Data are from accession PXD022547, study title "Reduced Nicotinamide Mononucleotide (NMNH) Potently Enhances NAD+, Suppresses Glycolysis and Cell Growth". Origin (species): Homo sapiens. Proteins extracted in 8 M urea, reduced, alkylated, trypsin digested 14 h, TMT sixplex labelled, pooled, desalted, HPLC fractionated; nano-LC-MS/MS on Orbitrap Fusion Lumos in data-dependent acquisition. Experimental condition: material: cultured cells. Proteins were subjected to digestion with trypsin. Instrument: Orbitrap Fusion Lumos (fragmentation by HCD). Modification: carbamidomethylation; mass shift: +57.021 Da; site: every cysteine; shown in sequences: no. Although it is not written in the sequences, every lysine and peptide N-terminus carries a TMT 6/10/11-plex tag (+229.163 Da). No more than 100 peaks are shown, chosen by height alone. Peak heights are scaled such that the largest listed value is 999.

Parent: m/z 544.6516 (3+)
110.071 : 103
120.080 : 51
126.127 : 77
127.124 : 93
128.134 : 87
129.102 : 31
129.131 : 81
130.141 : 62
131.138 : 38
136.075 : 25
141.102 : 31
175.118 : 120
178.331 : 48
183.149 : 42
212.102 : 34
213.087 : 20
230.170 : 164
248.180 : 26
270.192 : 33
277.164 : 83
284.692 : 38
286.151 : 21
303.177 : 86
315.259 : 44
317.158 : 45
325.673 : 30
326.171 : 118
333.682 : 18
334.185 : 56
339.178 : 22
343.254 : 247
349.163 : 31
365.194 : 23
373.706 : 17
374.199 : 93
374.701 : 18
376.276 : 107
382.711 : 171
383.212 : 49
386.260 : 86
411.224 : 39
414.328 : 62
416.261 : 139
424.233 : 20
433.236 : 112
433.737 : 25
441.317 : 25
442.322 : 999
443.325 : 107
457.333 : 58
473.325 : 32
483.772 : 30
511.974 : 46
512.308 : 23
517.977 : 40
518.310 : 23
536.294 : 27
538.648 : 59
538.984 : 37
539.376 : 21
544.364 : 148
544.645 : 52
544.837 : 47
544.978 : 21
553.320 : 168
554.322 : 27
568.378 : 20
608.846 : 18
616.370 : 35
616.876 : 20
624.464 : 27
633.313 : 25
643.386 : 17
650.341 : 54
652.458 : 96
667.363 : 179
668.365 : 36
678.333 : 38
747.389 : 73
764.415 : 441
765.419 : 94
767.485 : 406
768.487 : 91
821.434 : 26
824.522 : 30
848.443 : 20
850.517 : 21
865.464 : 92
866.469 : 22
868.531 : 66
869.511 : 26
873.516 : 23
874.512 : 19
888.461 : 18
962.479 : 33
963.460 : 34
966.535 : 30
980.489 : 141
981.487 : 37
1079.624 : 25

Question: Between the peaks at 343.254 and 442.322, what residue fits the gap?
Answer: The peaks are 99.068 apart, matching valine (V) with residue mass 99.068.

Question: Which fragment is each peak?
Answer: 175.118 y1 +R | 303.177 y2 +Q | 416.261 y3 +L | 553.320 y4 +H | 277.164 y4++ | 667.363 y5 +N | 334.185 y5++ | 764.415 y6 +P | 382.711 y6++ | 865.464 y7 +T | 433.236 y7++ | 980.489 y8 +D | 365.194 y9+++ +I | 343.254 b1 +L | 442.322 b2 +V | 539.376 b3 +P | 652.458 b4 +I | 767.485 b5 +D | 868.531 b6 +T | 1079.624 b8 +PN | 608.846 b9++ +H | 286.151 y2-NH3 | 536.294 y4-NH3 | 650.341 y5-NH3 | 325.673 y5-NH3++ | 747.389 y6-NH3 | 374.199 y6-NH3++ | 848.443 y7-NH3 | 424.233 y7-H2O++ | 962.479 y8-H2O | 963.460 y8-NH3 | 850.517 b6-H2O | 315.259 a1 | 414.328 a2 | 624.464 a4 | 538.648 precursor-H2O+++ | 212.102 int PN | 326.171 int PID | 349.163 int PNH | 110.071 imm H | 230.170 tag ion | 126.127 tag reporter | 127.124 tag reporter | 128.134 tag reporter | 129.131 tag reporter | 130.141 tag reporter | 131.138 tag reporter | 374.701 y6-NH3++ iso1 | 383.212 y6++ iso1 | 433.737 y7++ iso1 | 443.325 b2 iso1 | 538.984 precursor-H2O+++ iso1 | 554.322 y4 iso1 | 668.365 y5 iso1 | 765.419 y6 iso1 | 768.487 b5 iso1 | 866.469 y7 iso1 | 981.487 y8 iso1

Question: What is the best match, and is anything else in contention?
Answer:
#1 LVPIDTPNHLQR 99%